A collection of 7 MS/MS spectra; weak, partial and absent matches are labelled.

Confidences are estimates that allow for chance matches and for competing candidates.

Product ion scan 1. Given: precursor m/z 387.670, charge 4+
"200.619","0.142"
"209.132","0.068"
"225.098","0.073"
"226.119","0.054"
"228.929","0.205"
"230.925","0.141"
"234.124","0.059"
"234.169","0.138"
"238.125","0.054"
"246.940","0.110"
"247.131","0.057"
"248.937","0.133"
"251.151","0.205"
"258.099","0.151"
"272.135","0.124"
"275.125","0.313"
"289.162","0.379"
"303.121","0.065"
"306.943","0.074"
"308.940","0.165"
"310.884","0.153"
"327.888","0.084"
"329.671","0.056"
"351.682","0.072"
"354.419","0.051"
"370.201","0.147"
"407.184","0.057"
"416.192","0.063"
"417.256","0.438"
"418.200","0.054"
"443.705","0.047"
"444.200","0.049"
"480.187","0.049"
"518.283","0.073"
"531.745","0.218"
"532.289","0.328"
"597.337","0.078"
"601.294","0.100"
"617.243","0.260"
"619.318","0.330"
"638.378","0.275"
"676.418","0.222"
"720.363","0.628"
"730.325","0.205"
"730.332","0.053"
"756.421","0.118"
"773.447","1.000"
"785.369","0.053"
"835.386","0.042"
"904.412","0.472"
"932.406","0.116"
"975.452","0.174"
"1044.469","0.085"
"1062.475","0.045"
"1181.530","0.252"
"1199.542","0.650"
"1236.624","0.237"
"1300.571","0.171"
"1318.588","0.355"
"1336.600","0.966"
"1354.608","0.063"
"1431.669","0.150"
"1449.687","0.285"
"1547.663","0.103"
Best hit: LHHSAS(ph)DTSDKNR
ID confidence: 85%
Alternative assignments: LHHS(ph)ASDTSDKNR, 10%
Positional isomers that this scan does not fully resolve.
Mods: phosphorylation on S6
Share of listed intensity explained: 52%
Fragment matches, assuming the first:
y(3)-17^2 200.619
y(3)^2 209.132
internal HS 225.098
b(4)^2 238.125
internal HH-28 247.131
b(2) 251.151
y(2)-17 272.135
internal HH 275.125
y(2) 289.162
y(6)-18^2 351.682
b(3)-18 370.201
b(8)-98^2 416.192
y(3) 417.256
y(7)^2 418.200
y(10)-98^2 531.745
y(4) 532.289
y(5) 619.318
y(6) 720.363
b(7)-98 730.325
y(7) 835.386
y(8)-98 904.412
y(9)-98 975.452
y(10)-98 1062.475
y(11)-98 1199.542
y(12)-98 1336.600
precursor 1547.663

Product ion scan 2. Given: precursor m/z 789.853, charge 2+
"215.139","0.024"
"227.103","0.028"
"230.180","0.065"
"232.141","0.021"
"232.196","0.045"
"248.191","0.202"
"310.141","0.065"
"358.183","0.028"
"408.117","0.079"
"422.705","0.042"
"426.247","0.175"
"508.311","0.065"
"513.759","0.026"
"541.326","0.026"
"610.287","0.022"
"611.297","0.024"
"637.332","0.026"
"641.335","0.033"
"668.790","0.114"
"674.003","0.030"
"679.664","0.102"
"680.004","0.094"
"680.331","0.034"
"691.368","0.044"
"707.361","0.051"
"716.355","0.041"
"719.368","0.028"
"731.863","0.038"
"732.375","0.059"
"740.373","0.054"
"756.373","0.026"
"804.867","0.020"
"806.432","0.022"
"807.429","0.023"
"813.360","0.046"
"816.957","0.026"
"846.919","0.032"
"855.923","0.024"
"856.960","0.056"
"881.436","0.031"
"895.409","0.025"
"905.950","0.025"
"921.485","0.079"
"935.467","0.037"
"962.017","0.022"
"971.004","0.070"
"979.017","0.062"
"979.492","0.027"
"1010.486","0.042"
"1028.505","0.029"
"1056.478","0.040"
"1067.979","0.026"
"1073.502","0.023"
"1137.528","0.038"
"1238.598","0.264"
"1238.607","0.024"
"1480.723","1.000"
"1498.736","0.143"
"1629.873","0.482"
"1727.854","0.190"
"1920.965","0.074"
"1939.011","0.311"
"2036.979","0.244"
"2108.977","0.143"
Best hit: LEPMETERS(ph)PGPR
ID confidence: 85%
Alternative assignments: LEPMET(ph)ERSPGPR, 5%
Positional isomers that this scan does not fully resolve.
Mods: phosphorylation on S9
Share of listed intensity explained: 11%
Fragment matches, assuming the first:
a(2) 215.139
y(4) 426.247
y(11)^2 668.790
y(9)-98 1010.486
y(11)-98 1238.598

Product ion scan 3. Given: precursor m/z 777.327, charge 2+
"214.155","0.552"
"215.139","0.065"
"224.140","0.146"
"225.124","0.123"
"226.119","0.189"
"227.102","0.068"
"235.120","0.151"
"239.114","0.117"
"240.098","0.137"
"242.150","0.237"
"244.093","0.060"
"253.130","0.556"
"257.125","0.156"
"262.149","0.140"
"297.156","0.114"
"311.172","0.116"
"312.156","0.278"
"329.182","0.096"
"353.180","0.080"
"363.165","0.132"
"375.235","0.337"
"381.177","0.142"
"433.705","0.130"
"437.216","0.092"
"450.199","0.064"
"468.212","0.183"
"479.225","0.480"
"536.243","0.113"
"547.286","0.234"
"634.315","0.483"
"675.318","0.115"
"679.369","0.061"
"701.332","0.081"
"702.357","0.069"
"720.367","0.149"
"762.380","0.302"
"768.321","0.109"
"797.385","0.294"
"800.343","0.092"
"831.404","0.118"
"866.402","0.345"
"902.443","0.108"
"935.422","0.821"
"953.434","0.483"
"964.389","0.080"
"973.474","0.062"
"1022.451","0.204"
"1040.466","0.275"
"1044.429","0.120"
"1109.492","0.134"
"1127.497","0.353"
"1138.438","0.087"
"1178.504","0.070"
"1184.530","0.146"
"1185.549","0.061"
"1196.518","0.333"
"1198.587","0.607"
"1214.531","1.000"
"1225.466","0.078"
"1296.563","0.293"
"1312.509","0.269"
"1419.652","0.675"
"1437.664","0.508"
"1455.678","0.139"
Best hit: QLSSSSS(ph)YSGDISR
ID confidence: 99%
Mods: phosphorylation on S7
Share of listed intensity explained: 43%
Fragment matches:
a(2) 214.155
b(2)-18 224.140
b(2)-17 225.124
b(2) 242.150
y(2) 262.149
b(3)-18 311.172
b(3)-17 312.156
b(3) 329.182
y(3) 375.235
y(8)-98^2 433.705
y(5) 547.286
y(6) 634.315
precursor-18^2 768.321
y(7) 797.385
y(8)-98 866.402
y(9)-98 953.434
y(8) 964.389
y(10)-98 1040.466
y(11)-98 1127.497
y(10) 1138.438
y(12)-98 1214.531
y(11) 1225.466
y(12) 1312.509

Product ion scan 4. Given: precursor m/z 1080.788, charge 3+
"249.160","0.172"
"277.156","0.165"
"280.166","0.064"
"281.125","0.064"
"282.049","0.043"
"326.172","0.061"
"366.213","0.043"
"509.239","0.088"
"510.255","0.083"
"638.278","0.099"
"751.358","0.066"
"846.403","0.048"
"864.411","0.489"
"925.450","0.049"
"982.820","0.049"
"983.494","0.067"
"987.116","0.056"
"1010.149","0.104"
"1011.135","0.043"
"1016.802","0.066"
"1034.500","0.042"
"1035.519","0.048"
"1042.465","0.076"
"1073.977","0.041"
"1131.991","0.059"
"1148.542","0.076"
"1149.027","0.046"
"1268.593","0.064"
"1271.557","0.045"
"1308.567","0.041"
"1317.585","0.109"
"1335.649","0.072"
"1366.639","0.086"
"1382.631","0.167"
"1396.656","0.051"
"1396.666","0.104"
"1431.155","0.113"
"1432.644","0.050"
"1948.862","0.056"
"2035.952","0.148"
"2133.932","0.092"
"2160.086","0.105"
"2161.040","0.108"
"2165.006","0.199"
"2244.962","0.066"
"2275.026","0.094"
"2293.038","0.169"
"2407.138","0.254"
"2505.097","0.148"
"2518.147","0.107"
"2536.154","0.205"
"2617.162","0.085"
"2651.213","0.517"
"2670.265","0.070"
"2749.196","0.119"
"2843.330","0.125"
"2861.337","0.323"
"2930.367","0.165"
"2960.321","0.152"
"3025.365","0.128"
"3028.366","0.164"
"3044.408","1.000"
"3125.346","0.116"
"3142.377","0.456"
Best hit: NS(ph)PLDELEEGEIRS(ph)DSETSKPQESFEK
ID confidence: 85%
Alternative assignments: another sequence or form, 15%
Mods: phosphorylation on S2 and phosphorylation on S14
Share of listed intensity explained: 47%
Fragment matches:
b(3)-98 281.125
b(2) 282.049
internal PLD 326.172
b(5)-98 509.239
y(4) 510.255
b(6)-98 638.278
b(7)-98 751.358
y(7)-18 846.403
y(7) 864.411
y(16)-98^2 925.450
y(19)^2 1131.991
y(22)-98^2 1268.593
y(22)-18^2 1308.567
y(22)^2 1317.585
y(24)-98^2 1382.631
y(12) 1396.656
y(25)-98^2 1431.155
y(18)-98 2035.952
y(18) 2133.932
y(19)-98 2165.006
y(19)-18 2244.962
y(21)-98 2407.138
y(21) 2505.097
y(22)-98 2536.154
y(23)-98 2651.213
y(23) 2749.196
y(25)-98 2861.337
y(26)-98 3028.366

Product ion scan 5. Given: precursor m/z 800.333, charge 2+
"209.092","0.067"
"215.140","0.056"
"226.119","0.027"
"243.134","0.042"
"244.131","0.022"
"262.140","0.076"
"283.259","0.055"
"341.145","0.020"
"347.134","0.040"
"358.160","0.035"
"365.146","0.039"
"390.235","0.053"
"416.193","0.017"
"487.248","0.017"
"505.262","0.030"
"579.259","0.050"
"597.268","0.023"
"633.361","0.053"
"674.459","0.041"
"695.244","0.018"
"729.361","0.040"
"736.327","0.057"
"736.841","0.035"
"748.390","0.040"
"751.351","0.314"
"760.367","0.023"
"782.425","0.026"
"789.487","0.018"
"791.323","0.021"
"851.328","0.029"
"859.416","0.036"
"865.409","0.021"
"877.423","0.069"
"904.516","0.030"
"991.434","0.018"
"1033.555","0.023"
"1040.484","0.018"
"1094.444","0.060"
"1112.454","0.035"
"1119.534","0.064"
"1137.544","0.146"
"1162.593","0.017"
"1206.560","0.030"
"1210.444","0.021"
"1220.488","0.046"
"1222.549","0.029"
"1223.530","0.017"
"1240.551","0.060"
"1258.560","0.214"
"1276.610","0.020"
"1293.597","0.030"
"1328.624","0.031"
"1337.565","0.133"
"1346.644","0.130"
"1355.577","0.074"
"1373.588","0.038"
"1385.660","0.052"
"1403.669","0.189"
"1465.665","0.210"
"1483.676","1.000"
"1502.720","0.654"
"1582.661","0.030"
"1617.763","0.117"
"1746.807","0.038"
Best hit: (pyro)-QPSS(ph)PYEDKDKDK
ID confidence: 90%
Alternative assignments: (pyro)-QPS(ph)SPYEDKDKDK, 10%
Positional isomers that this scan does not fully resolve.
Mods: cyclisation to pyroglutamate on the N-terminus and phosphorylation on S4
Share of listed intensity explained: 27%
Fragment matches, assuming the first:
b(2) 209.092
y(2)-18 244.131
y(2) 262.140
b(4)-98 365.146
y(3) 390.235
y(4)-18 487.248
y(4) 505.262
y(5) 633.361
y(6) 748.390
precursor-98^2 751.351
precursor-18^2 791.323
y(7)-18 859.416
y(7) 877.423
y(8) 1040.484
b(10)-98 1112.454
y(9)-18 1119.534
y(9) 1137.544
y(10)-98 1206.560
b(10) 1210.444
b(11)-98 1240.551
y(11)-98 1293.597
b(12)-98 1355.577
y(11)-18 1373.588

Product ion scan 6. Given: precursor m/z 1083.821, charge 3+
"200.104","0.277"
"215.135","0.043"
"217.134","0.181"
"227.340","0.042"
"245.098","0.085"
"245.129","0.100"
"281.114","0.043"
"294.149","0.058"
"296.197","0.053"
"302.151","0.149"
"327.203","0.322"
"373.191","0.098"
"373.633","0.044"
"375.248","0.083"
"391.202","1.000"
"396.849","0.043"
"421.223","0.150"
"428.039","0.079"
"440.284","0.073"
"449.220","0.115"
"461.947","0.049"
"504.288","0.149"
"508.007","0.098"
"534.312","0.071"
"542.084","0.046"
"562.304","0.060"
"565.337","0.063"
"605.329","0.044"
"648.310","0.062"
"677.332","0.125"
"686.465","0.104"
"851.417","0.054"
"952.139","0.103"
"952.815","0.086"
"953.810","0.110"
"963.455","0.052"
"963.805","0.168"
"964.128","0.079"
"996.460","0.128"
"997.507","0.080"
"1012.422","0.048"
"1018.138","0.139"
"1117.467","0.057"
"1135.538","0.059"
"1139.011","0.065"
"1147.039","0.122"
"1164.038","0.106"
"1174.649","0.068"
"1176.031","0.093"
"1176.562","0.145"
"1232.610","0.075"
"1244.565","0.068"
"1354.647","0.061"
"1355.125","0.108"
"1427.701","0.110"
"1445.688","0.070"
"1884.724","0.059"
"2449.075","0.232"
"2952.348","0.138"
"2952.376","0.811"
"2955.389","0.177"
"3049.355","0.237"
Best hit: AQPFGFIDS(ph)DTDAEEERIPAT(ph)PVVIPM(ox)K
ID confidence: 60%
Alternative assignments: AQPFGFIDSDT(ph)DAEEERIPAT(ph)PVVIPM(ox)K, 20%; AQPFGFIDS(ph)DT(ph)DAEEERIPATPVVIPM(ox)K, 10%
Positional isomers that this scan does not fully resolve.
Fragment matches, assuming the first:
b(2) 200.104
y(2) 294.149
internal PVV 296.197
internal PFG 302.151
y(3)-64 327.203
y(3)-18 373.191
y(3) 391.202
internal PFGF 449.220
y(4) 504.288
internal PFGFI 562.304
b(6) 648.310
internal PFGFID 677.332
y(8)-17 963.455
y(18)-98^2 997.507
y(24)-98^2 1354.647
y(26)-98 2952.376

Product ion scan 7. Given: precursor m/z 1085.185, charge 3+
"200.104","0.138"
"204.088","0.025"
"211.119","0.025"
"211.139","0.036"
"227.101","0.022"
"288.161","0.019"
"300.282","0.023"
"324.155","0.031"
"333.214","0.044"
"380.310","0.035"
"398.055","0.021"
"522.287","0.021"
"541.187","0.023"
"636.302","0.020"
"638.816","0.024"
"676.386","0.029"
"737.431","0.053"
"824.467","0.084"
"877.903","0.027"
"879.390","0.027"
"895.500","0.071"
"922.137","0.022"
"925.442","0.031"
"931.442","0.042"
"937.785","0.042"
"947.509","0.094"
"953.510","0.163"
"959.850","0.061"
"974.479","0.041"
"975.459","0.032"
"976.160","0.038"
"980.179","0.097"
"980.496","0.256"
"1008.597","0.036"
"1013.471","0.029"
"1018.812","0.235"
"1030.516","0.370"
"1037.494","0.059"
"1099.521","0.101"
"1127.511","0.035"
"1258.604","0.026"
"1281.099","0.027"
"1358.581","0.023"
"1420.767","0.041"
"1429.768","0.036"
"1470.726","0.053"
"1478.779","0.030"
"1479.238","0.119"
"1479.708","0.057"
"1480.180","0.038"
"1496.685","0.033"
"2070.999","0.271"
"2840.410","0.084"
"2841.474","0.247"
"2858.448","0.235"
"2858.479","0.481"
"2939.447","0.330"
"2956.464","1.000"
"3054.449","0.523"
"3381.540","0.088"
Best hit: AQPPEAGPQGLHDLGRSSS(ph)S(ph)LLASPGHISVK
ID confidence: 20%
Alternative assignments: AQPPEAGPQGLHDLGRS(ph)SSS(ph)LLASPGHISVK, 15%; AQPPEAGPQGLHDLGRSS(ph)SS(ph)LLASPGHISVK, 15%; AQPPEAGPQGLHDLGRSS(ph)S(ph)SLLASPGHISVK, 15%; another sequence or form, 35%
Positional isomers that this scan does not fully resolve.
Fragment matches, assuming the first:
b(2) 200.104
internal PPE 324.155
y(3) 333.214
y(7) 737.431
y(8) 824.467
y(9) 895.500
y(10) 1008.597
b(25)-98^2 1258.604
y(29)-98 2956.464
y(29) 3054.449

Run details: Organism(s): Homo sapiens. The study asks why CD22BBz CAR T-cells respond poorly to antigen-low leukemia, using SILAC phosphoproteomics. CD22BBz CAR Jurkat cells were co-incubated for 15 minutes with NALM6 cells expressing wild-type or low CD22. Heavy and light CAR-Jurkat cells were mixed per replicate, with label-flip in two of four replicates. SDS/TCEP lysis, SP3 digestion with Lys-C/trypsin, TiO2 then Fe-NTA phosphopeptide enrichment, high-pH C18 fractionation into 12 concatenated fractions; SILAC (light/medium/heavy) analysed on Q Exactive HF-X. Digestion was done with trypsin. Analysis was carried out on Q Exactive HF-X. Fragments with a clear isotope pattern were recalculated as singly charged ions.